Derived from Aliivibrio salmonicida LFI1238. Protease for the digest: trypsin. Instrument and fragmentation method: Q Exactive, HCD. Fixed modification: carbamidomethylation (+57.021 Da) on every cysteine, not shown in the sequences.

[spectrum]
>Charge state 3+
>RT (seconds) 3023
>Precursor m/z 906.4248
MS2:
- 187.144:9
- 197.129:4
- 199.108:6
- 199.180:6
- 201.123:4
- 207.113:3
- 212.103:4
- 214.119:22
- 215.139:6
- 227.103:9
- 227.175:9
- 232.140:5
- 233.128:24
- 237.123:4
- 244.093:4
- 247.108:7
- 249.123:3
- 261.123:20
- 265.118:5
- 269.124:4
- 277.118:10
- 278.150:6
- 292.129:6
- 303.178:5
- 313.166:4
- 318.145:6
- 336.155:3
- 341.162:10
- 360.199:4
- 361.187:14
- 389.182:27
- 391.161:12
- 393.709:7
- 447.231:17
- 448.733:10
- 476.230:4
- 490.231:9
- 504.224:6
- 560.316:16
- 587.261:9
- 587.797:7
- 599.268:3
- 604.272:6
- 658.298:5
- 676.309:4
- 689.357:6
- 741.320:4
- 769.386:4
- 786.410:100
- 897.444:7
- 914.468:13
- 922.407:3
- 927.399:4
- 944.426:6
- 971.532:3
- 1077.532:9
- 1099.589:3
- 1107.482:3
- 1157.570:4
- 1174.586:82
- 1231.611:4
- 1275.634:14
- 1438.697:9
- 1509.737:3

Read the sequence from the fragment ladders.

The precursor ion (m/z 906.4248, charge 3+) has a neutral mass of 2716.253 Da.

y series, read from the C-terminus, starting from water plus a proton (19.018):
y2 232.140: +213.122 = a gap (could be G + R, or N + V, in either order)
y3 360.199: +128.059 = Q
y4 447.231: +87.032 = S
y5 560.316: +113.085 = L/I
y6 689.357: +129.041 = E
y7 786.410: +97.053 = P
y8 914.468: +128.058 = Q
y9 1077.532: +163.064 = Y
y10 1174.586: +97.054 = P
y11 1275.634: +101.048 = T
y12 1438.697: +163.063 = Y
y13 1509.737: +71.040 = A
What is left from the last y ion to MH+: 1207.52 = a gap (residues unknown)

b ladder (N-terminus first), start = proton (1.007):
b2 214.119: +213.112 = a gap (could be G + R, or N + V, in either order)
b3 361.187: +147.068 = F
b4 490.231: +129.044 = E
b5 604.272: +114.041 = N
b? 944.426: +340.154 = a gap (residues unknown)
b? 1107.482: +163.056 = Y

Across the two ladders, b 1107.482 to the complement of y 1509.737: 101.05 = T

From these steps alone: (213.112 Da)FEN(340.154 Da)YTAYTPYQPELSQ(213.122 Da). L stands for leucine or isoleucine, which have the same mass.

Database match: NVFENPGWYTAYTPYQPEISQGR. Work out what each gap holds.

Gap 213.112 -> NV (213.111)
Gap 340.154 -> PGW (340.154)
Gap 213.122 -> GR (213.123)
The whole peptide comes to 2716.256 Da, against 2716.253 measured.

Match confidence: firm
Fragment matches: 786.410 is y7, 1174.586 is y10, 389.182 is int. PYQ, 233.128 is int. PY-CO, 214.119 is b2, 261.123 is int. PY, 447.231 is y4, 560.316 is y5, 1275.634 is y11, 361.187 is b3, 914.468 is y8, 391.161 is int. FEN, 277.118 is int. FE, 341.162 is int. PGW, 448.733 is y8-H2O++, 227.103 is int. PE, 490.231 is b4, 1077.532 is y9, 1438.697 is y12, 897.444 is y8-NH3, 587.797 is y10++, 393.709 is y7++, 247.108 is int. YT-H2O, 292.129 is int. YQ, 199.108 is int. TP, 944.426 is b8, 504.224 is int. PGWY, 689.357 is y6, 604.272 is b5, 318.145 is int. YTA-H2O, 265.118 is int. YT, 232.140 is y2, 927.399 is b8-NH3, 676.309 is int. PGWYTA, 244.093 is int. EN, 212.103 is int. NP, 769.386 is y7-NH3, 201.123 is int. IS, 741.320 is b7-NH3, 360.199 is y3, 237.123 is int. YT-CO, 269.124 is int. NPG, 336.155 is int. YTA, 249.123 is int. FE-CO, 1107.482 is b9, 1509.737 is y13